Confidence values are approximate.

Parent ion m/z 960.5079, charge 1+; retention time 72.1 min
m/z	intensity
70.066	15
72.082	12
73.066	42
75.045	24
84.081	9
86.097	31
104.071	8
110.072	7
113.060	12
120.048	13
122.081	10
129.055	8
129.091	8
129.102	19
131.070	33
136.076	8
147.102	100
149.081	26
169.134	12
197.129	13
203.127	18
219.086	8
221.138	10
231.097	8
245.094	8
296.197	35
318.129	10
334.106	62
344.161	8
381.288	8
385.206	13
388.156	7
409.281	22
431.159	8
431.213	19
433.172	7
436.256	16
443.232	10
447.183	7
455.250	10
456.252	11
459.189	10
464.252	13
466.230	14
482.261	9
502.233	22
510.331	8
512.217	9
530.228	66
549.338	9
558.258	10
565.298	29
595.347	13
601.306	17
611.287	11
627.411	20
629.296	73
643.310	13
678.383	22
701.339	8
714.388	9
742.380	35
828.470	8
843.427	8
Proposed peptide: ADM[Oxidation]PVVITV 0.99
Mods: oxidation on M3; Theoretical neutral mass: 959.4998 Da; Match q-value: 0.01; Protein match: NAD(P) transhydrogenase, mitochondrial (NNT, Q13423); Position in protein: 829-837; Neutral mass: 959.501 Da; Stretches of unproven order: A1-M3
Marked peaks: 627.411: y_6; 334.106: b_3; 431.159: b_4; 530.228: b_5; 629.296: b_6; 742.380: b_7; 843.427: b_8; 466.230: b_5-CH4SO; 512.217: b_5-H2O; 565.298: b_6-CH4SO; 611.287: b_6-H2O; 678.383: b_7-CH4SO; 502.233: a_5; 714.388: a_7; 296.197: int(PVV); 344.161: int(M[Oxidation]PV); 409.281: int(PVVI); 443.232: int(M[Oxidation]PVV); 459.189: int(DM[Oxidation]PV); 510.331: int(PVVIT); 70.066: Imm-P; 72.082: Imm-V; 86.097: Imm-L/I

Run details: The analysed material came from Homo sapiens. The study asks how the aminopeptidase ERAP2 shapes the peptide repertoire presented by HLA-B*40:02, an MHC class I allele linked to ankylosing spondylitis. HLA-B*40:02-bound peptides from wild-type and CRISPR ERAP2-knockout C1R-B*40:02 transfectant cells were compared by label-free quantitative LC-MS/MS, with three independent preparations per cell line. Sample conditions: strain: HMy2.C1R transfected with HLA-B*40:02; material: B lymphoblastoid cells; extract: HLA class I-bound peptides (W6/32 immunoaffinity, acid elution). No digest: the peptides were measured without adding a protease. The measurements used Q Exactive as the mass spectrometer and HCD for fragmentation.